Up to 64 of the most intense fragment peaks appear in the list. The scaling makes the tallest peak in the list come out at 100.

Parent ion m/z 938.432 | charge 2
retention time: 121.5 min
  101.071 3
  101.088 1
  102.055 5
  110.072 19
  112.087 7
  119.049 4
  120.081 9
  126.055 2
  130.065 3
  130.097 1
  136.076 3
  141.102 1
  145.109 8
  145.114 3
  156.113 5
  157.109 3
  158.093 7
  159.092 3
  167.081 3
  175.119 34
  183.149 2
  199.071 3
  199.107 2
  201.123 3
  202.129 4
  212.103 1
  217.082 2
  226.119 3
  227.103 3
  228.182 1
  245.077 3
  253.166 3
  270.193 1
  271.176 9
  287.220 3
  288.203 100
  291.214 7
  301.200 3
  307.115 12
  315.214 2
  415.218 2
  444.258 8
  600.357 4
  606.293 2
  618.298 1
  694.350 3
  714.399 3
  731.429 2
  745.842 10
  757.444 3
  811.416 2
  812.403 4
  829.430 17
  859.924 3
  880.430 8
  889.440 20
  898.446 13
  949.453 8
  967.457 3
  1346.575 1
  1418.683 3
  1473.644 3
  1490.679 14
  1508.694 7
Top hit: (itraq4)-GLERNDS(ph)WGSFDLR
Confidence in the match: near certain, 99%
Modifications: an iTRAQ 4-plex tag on the N-terminus and phosphorylation on S7
Formula: C75[13C]3H119N23[15N]O28P
Bond coverage: 11 of 13
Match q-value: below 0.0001
Protein match: FMR1-interacting protein NUFIP2 (Nufip2, Q5F2E7)
Location: 643-656
Ions assigned: 175.119: y1+ | 288.203: y2+ | 694.350: y6+ | 880.430: y7+ | 202.129: b1+ | 315.214: b2+ | 444.258: b3+ | 600.357: b4+ | 714.399: b5+ | 829.430: b6+ | 1473.644: b11+ | 157.109: y1-H2O+ | 158.093: y1-NH3+ | 270.193: y2-H2O+ | 271.176: y2-NH3+ | 949.453: y8-H3PO4+ | 811.416: b6-H2O+ | 812.403: b6-NH3+ | 898.446: b7-H3PO4+ | 1490.679: b12-H3PO4+ | 745.842: b12-H3PO4++ | 287.220: a2+ | 889.440: precursor-H3PO4++ | 102.055: immonium E | 112.087: immonium R-NH3 | 120.081: immonium F | 159.092: immonium W | 145.109: intact tag

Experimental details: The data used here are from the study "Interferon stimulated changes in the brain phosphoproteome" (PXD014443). The sample derives from Mus musculus. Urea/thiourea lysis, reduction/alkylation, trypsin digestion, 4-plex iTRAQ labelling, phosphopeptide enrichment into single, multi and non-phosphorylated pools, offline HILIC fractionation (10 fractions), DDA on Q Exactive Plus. Recorded for this sample: material: primary astrocytes; extract: singly phosphorylated peptides; fraction: 2. The protease here was trypsin.